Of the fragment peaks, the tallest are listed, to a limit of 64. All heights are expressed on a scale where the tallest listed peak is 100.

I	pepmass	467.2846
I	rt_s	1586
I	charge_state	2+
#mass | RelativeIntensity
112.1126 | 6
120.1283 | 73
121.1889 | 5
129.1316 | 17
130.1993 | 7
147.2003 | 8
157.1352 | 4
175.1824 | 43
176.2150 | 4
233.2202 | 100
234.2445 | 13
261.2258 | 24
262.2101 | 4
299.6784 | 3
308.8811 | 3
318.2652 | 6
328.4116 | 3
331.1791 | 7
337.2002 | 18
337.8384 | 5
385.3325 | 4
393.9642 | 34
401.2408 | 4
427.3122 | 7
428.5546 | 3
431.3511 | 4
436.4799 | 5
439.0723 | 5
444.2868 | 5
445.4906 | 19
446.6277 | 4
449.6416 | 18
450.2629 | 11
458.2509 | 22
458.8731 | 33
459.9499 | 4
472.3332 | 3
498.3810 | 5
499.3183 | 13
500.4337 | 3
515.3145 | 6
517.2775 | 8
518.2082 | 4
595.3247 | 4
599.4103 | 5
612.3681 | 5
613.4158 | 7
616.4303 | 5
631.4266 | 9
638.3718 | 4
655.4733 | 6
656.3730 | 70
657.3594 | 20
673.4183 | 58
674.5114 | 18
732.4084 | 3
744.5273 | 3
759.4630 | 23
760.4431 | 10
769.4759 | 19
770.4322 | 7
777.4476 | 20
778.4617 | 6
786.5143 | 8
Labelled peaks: 673.42 (y6); 759.46 (b7); 656.37 (y6-NH3); 769.48 (y7-NH3)
Likeliest peptide: FLGTALRR, probable, 85%
Chemical formula: C42H72N14O10
Calculated monoisotopic mass: 932.5556 Da
Precursor neutral mass: 932.555 Da
Order not shown by the fragments: F1-L2, G3-R7

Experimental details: Sample details: run type: standard. Acquired with HCD fragmentation. Origin: chemical peptide synthesis.